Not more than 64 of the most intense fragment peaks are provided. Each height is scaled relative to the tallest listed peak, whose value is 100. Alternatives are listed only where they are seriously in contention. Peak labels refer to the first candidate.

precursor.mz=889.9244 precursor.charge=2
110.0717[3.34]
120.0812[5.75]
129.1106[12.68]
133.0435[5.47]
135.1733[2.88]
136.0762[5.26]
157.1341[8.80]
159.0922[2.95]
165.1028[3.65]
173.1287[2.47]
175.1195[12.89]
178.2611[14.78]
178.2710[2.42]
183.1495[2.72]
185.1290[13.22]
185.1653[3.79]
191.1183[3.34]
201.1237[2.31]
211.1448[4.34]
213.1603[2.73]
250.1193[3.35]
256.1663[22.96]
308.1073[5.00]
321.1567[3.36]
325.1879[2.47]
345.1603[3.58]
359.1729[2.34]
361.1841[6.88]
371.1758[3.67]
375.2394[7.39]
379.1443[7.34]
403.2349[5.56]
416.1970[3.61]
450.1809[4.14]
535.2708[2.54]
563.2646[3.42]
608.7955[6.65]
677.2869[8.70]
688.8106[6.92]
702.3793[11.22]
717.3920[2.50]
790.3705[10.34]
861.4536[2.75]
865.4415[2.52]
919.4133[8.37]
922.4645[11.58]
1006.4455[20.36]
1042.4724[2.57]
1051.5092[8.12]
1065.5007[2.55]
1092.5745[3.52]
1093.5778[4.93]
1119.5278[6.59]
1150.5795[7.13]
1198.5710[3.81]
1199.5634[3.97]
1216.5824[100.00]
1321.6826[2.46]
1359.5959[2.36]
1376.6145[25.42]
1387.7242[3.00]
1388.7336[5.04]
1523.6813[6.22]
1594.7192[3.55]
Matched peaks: {"y1": 175.1195, "y3": 361.1841, "y6": 677.2869, "y7": 790.3705, "y8": 919.4133, "y9": 1006.4455, "y10": 1119.5278, "y11": 1216.5824, "y11^2+": 608.7955, "y12": 1376.6145, "y12^2+": 688.8106, "y13": 1523.6813, "y14": 1594.7192, "b2": 185.1290, "b3": 256.1663, "b4": 403.2349, "b5": 563.2646, "y11-18": 1198.5710, "y11-17": 1199.5634, "y12-17": 1359.5959, "a2": 157.1341, "a4": 375.2394, "a5": 535.2708, "int(LS-28)": 173.1287, "int(PL-28)": 183.1495, "int(LS)": 201.1237, "int(PL)": 211.1448, "int(FC[Carbamidomethyl])": 308.1073, "int(C[Carbamidomethyl]PL)": 371.1758, "int(AFC[Carbamidomethyl])": 379.1443, "immonium F": 120.0812, "immonium C(cam)": 133.0435}
Interpretation: ALAFC[Carbamidomethyl]PLSELSNDADR (near certain, 99%)
Mods: carbamidomethylation on C5 | Elemental formula: C75H119N21O27S | Calculated mass: 1777.8305 Da | Precursor mass error: +2.1 ppm | Share of listed intensity explained: 69% | Bond coverage: 11 of 15 | Taxon: Rhizobium etli | Observed mass: 1777.834 Da

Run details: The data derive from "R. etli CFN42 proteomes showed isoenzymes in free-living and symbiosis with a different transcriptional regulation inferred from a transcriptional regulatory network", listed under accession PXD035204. This one is from Rhizobium etli CFN 42. enzyme=trypsin. Fragmentation by HCD; spectra measured on LTQ.